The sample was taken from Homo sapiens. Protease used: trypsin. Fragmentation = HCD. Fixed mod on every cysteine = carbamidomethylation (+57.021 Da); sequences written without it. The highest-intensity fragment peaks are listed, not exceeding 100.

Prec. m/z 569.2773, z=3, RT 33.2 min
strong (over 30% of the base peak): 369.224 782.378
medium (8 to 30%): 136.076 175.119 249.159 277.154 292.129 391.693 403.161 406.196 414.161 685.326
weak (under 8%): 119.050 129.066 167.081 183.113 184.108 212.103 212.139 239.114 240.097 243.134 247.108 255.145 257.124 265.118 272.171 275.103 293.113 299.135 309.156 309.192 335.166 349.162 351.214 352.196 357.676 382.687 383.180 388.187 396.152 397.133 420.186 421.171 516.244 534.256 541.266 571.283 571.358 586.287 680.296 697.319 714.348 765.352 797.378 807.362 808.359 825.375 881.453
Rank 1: YLEYQQVPNSDPPR - 98%
PTMs: none | Formula: C76H112N20O25 | Explained intensity: 88% | Cleavages seen: 10 of 13 | Order taken from the database: Y1-L2, Y4-Q5, S10-D11
Annotation: 175.119 (y(1)) | 272.171 (y(2)) | 369.224 (y(3)) | 571.283 (y(5)) | 685.326 (y(6)) | 782.378 (y(7)) | 391.693 (y(7)++) | 881.453 (y(8)) | 277.154 (b(2)) | 406.196 (b(3)) | 697.319 (b(5)) | 825.375 (b(6)) | 255.145 (y(2)-NH3) | 351.214 (y(3)-H2O) | 352.196 (y(3)-NH3) | 765.352 (y(7)-NH3) | 382.687 (y(7)-H2O++) | 383.180 (y(7)-NH3++) | 388.187 (b(3)-H2O) | 680.296 (b(5)-NH3) | 807.362 (b(6)-H2O) | 808.359 (b(6)-NH3) | 249.159 (a(2)) | 797.378 (a(6)) | 184.108 (int. PN-CO) | 212.103 (int. PN) | 243.134 (int. LE) | 257.124 (int. QQ) | 265.118 (int. EY-CO) | 275.103 (int. EY-H2O) | 292.129 (int. YQ) | 293.113 (int. EY) | 299.135 (int. PNS) | 403.161 (int. EYQ-H2O) | 414.161 (int. PNSD) | 420.186 (int. YQQ) | 421.171 (int. EYQ) | 534.256 (int. LEYQ) | 136.076 (immonium Y)